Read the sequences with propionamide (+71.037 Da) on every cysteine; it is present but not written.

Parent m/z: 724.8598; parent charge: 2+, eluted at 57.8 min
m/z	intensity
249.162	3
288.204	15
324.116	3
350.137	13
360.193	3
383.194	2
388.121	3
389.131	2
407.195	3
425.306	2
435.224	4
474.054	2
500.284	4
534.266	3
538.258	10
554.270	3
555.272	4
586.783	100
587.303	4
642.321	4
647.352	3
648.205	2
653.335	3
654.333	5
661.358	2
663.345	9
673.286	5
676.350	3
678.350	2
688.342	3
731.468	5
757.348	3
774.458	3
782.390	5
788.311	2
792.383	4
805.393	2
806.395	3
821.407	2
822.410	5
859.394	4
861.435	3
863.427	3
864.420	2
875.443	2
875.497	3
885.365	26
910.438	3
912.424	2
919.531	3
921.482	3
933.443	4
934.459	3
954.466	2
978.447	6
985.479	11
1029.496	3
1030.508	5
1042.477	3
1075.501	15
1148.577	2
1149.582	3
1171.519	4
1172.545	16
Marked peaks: a2 = 249.162, y2 = 288.204, y4 = 500.284, y9++ = 538.258, y10++ = 586.783, y5 = 663.345, int. PPS[+27.9949]AEY = 673.286, y6 = 792.383, y7 = 863.427, y8 = 978.447, y9 = 1075.501, y10 = 1172.545
Best candidate: LYPPS[+27.9949]AEYPDLR
ID confidence: 90%
Next best: n/a
Mods: formylation on S5; Calculated mass: 1447.6983 Da; Mass error: +4.6 ppm; Share of listed intensity explained: 49%; Cleavages seen: 8 of 11; Species: Homo sapiens; Order not shown by the fragments: L1-Y2, P9-D10, L11-R12

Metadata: Species: Homo sapiens. Recorded for this sample: material: cerebral cortex; clinical group: chronic traumatic encephalopathy; extract: sarkosyl-insoluble fraction. The proteins had been digested by trypsin. Instrument = timsTOF Pro.